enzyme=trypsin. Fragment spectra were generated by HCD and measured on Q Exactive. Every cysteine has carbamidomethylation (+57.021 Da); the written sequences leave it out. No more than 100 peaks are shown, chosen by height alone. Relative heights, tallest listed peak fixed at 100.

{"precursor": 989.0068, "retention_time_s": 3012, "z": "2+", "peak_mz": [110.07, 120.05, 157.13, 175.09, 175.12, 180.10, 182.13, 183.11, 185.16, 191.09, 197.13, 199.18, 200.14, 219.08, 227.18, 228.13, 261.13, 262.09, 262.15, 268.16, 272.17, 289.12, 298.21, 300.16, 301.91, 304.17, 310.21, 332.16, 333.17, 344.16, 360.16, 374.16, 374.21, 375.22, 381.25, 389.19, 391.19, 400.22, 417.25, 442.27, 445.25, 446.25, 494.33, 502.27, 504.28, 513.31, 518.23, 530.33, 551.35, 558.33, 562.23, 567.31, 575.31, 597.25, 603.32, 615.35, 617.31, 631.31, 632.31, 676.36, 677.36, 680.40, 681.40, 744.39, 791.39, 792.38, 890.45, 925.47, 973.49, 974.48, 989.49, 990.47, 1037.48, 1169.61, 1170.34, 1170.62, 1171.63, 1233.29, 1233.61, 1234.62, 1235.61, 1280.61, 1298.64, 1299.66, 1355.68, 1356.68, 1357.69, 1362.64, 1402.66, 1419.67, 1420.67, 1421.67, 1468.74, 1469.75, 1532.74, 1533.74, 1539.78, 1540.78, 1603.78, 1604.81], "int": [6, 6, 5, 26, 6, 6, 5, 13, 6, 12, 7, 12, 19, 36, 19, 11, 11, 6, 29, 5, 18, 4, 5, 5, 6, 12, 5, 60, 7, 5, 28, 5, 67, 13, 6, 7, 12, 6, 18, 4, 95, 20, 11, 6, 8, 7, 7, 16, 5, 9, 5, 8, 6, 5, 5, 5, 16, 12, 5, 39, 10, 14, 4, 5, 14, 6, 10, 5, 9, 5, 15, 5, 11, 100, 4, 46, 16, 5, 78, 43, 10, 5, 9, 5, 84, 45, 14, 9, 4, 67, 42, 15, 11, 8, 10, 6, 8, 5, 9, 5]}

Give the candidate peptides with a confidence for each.
LLM[Oxidation]AIGEPVM[Oxidation]VDTALESR, probability 99%

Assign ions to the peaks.
* 175.12 = y1
* 191.09 = internal M[Oxidation]A-CO
* 197.13 = internal PV
* 199.18 = a2
* 219.08 = internal M[Oxidation]A
* 227.18 = b2
* 261.13 = internal LM[Oxidation]
* 262.15 = y2
* 300.16 = internal IGE
* 310.21 = b3-CH4SO
* 332.16 = internal LM[Oxidation]A
* 333.17 = internal LM[Oxidation]A iso1
* 344.16 = internal PVM[Oxidation]
* 374.16 = y3-NH3
* 374.21 = b3
* 375.22 = b3 iso1
* 381.25 = b4-CH4SO
* 389.19 = internal M[Oxidation]AIG
* 391.19 = y3
* 417.25 = a4
* 445.25 = b4
* 446.25 = b4 iso1
* 494.33 = b5-CH4SO
* 504.28 = y4
* 530.33 = a5
* 551.35 = b6-CH4SO
* 558.33 = b5
* 575.31 = y5
* 615.35 = b6
* 617.31 = y11 2+
* 676.36 = y6
* 677.36 = y6 iso1
* 680.40 = b7-CH4SO
* 744.39 = b7
* 791.39 = y7
* 890.45 = y8
* 973.49 = y9-CH4SO
* 974.48 = y9-CH4SO iso1
* 1037.48 = y9
* 1169.61 = y11-CH4SO
* 1170.62 = y11-CH4SO iso1
* 1171.63 = y11-CH4SO iso2
* 1233.61 = y11
* 1234.62 = y11 iso1
* 1355.68 = y13-CH4SO
* 1356.68 = y13-CH4SO iso1
* 1357.69 = y13-CH4SO iso2
* 1362.64 = y12
* 1402.66 = y13-NH3
* 1419.67 = y13
* 1420.67 = y13 iso1
* 1421.67 = y13 iso2
* 1532.74 = y14
* 1533.74 = y14 iso1
* 1603.78 = y15